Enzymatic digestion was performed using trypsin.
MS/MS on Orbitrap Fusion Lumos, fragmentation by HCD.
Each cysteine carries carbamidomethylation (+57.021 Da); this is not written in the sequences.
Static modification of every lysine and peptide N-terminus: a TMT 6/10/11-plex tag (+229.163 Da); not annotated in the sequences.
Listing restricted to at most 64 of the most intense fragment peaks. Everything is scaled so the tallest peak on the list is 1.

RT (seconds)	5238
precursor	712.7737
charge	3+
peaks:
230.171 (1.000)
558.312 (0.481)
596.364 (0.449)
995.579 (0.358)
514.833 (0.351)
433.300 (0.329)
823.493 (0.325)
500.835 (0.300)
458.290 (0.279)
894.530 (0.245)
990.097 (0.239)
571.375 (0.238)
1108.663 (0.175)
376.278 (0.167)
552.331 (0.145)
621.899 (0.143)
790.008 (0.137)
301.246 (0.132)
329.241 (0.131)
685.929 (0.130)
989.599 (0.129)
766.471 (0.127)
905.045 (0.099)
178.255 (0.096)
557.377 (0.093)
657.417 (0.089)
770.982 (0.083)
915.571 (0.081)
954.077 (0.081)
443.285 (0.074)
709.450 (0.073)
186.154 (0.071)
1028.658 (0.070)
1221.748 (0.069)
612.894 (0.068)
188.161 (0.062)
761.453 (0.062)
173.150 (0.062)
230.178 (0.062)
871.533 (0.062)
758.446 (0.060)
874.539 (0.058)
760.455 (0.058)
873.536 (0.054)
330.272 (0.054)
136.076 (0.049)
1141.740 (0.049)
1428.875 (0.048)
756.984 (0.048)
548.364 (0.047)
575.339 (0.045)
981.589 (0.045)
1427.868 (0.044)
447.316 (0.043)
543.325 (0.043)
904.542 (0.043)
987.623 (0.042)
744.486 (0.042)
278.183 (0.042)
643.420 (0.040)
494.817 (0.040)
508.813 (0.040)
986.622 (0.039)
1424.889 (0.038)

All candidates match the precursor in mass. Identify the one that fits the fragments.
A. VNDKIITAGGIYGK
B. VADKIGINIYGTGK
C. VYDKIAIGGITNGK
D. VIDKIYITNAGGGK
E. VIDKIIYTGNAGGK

It is A, VNDKIITAGGIYGK. The b and y ions that match come to 26 for A, 4 for B, 4 for C, 4 for D and 4 for E.

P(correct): 99%
Identified fragments: 376.278 (y1), 433.300 (y2), 596.364 (y3), 709.450 (y4), 766.471 (y5), 823.493 (y6), 894.530 (y7), 995.579 (y8), 1108.663 (y9), 1221.748 (y10), 790.008 (y11²⁺), 904.542 (y13²⁺), 329.241 (b1), 443.285 (b2), 558.312 (b3), 915.571 (b4), 458.290 (b4²⁺), 1028.658 (b5), 514.833 (b5²⁺), 1141.740 (b6), 571.375 (b6²⁺), 621.899 (b7²⁺), 657.417 (b8²⁺), 685.929 (b9²⁺), 1427.868 (b10), 770.982 (b11²⁺), 612.894 (b7-H2O²⁺), 301.246 (a1), 136.076 (Imm-Y), 230.171 (tag ion), 1428.875 (b10 M+1)